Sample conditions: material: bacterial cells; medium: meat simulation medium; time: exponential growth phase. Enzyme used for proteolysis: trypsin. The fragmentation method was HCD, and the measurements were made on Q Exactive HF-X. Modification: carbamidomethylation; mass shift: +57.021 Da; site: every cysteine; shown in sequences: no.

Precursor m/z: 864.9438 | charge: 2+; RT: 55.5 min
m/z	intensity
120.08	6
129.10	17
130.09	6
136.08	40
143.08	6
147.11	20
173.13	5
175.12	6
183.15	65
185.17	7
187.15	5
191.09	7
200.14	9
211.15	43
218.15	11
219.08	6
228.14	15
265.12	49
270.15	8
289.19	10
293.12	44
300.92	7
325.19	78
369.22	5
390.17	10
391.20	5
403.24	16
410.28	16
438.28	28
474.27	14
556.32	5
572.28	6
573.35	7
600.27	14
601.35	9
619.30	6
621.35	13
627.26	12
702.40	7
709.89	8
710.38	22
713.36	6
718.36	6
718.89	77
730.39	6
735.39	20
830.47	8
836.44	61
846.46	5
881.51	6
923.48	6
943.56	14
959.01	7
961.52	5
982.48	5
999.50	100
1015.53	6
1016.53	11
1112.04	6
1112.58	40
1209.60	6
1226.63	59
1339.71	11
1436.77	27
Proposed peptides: {"YEPLNLYTNFANAAK": "near certain"}
Mods: none
Calculated mass: 1727.8519 Da
Mass error: +12.2 ppm
Bond coverage: 13 of 14
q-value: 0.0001
Protein match: Acyl-CoA synthetase (RAK27_14900, A0AAW9JZ88)
Protein positions: 5-19
Species: Carnobacterium maltaromaticum
Measured neutral mass: 1727.873 Da
Residues the ladder does not order: Y1-E2
What each peak is:
ion	m/z
y1 +K	147.11
y2 +A	218.15
y3 +A	289.19
y4 +N	403.24
y5 +A	474.27
y6 +F	621.35
y7 +N	735.39
y8 +T	836.44
y9 +Y	999.50
y10 +L	1112.58
y11 +N	1226.63
y12 +L	1339.71
y13 +P	1436.77
y13^2	718.89
b2 +YE	293.12
b3 +P	390.17
b6 +LNL	730.39
y1-H2O	129.10
y1-NH3	130.09
y2-H2O	200.14
y7-NH3	718.36
y9-NH3	982.48
y11-NH3	1209.60
y13-H2O^2	709.89
y13-NH3^2	710.38
b5-NH3	600.27
b6-NH3	713.36
a2	265.12
a6	702.40
internal-AA	143.08
internal-PL-CO	183.15
internal-PL	211.15
internal-LN	228.14
internal-PLN	325.19
internal-PLNL	438.28
imm(F)	120.08
imm(Y)	136.08